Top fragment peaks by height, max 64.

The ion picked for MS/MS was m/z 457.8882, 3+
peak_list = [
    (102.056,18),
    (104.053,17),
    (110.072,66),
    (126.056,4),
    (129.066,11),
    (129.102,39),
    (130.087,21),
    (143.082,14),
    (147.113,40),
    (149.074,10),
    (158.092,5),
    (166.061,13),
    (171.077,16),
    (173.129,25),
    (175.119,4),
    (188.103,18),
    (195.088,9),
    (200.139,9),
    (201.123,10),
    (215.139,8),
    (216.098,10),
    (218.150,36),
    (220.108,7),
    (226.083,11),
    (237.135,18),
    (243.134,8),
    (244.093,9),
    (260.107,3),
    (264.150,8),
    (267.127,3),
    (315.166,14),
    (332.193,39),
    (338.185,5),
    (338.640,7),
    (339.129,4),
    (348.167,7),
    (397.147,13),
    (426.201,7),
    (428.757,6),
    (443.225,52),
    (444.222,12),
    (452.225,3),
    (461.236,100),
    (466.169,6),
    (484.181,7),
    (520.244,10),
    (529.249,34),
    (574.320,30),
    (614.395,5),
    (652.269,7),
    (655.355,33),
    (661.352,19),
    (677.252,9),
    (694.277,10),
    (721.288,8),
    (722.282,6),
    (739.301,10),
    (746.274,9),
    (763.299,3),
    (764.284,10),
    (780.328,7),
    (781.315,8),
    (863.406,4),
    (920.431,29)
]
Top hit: NTVHGSDSLENAK, 0.99
Precursor error: +0.1 ppm
Explained intensity: 71%
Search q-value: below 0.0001
Protein's organism: Myxococcus xanthus
Interpreted peaks: 147.113 = y(1); 218.150 = y(2); 332.193 = y(3); 461.236 = y(4); 574.320 = y(5); 661.352 = y(6); 863.406 = y(8); 920.431 = y(9); 529.249 = y(10)++; 216.098 = b(2); 315.166 = b(3); 452.225 = b(4); 129.102 = y(1)-H2O; 130.087 = y(1)-NH3; 200.139 = y(2)-H2O; 201.123 = y(2)-NH3; 443.225 = y(4)-H2O; 520.244 = y(10)-H2O++; 694.277 = b(7)-NH3; 780.328 = b(8)-H2O; 781.315 = b(8)-NH3; 188.103 = a(2); 195.088 = internal-HG; 215.139 = internal-LE-CO; 226.083 = internal-EN-H2O; 237.135 = internal-VH; 243.134 = internal-LE; 244.093 = internal-EN; 338.185 = internal-TVH; 397.147 = internal-HGSD; 102.056 = immonium E; 110.072 = immonium H

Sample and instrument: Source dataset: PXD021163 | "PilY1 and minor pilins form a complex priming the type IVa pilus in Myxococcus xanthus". The origin of the sample is Myxococcus xanthus DK 1622. Conditions of this sample: strain: DK1622 derivative. The enzyme used for digestion was trypsin. Mass spectrometer: Q Exactive.